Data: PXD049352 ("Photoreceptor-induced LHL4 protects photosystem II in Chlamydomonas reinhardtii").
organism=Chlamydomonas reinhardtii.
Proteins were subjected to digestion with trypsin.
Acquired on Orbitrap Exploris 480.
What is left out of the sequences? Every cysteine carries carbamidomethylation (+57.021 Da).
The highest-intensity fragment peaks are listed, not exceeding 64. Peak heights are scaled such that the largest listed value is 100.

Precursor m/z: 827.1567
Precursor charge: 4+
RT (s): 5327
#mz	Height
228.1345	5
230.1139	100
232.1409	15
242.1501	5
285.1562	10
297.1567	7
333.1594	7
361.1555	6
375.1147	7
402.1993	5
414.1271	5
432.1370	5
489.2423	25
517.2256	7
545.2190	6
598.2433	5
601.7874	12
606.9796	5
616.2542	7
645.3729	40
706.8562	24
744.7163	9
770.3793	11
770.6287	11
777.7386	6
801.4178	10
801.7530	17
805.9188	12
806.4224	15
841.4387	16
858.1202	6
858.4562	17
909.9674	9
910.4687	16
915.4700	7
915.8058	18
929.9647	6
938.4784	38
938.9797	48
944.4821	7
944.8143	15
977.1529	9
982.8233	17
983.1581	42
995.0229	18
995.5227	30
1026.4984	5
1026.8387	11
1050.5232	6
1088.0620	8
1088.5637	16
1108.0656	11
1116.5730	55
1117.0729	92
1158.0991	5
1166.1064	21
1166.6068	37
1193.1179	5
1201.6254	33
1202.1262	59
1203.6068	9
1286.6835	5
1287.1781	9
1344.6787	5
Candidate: TGAMNSGDGIAVGWLGHASFKDQEGRELFVR [fairly high]
PTMs: none
Precursor error: -2.1 ppm
Intensity explained: 76%
Bond coverage: 14 of 30
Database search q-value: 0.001
Observed mass: 3304.598 Da
Stretches of unproven order: T1-A3, G7-D8, G9-I10, S19-R31
Marked peaks: 805.9188: y13++ | 841.4387: y14++ | 909.9674: y15++ | 606.9796: y15+++ | 938.4784: y16++ | 995.0229: y17++ | 1088.0620: y18++ | 1116.5730: y19++ | 744.7163: y19+++ | 1166.1064: y20++ | 777.7386: y20+++ | 1201.6254: y21++ | 801.4178: y21+++ | 1286.6835: y23++ | 858.1202: y23+++ | 915.4700: y25+++ | 944.4821: y26+++ | 230.1139: b3+ | 361.1555: b4+ | 645.3729: y5-H2O+ | 929.9647: y16-NH3++ | 1108.0656: y19-NH3++ | 1193.1179: y21-NH3++ | 333.1594: a4+ | 228.1345: int. AVG | 242.1501: int. GIA | 801.7530: y21+++ isotope | 806.4224: y13++ isotope | 858.4562: y23+++ isotope | 910.4687: y15++ isotope | 915.8058: y25+++ isotope | 938.9797: y16++ isotope | 944.8143: y26+++ isotope | 995.5227: y17++ isotope | 1088.5637: y18++ isotope | 1117.0729: y19++ isotope | 1166.6068: y20++ isotope | 1202.1262: y21++ isotope | 1287.1781: y23++ isotope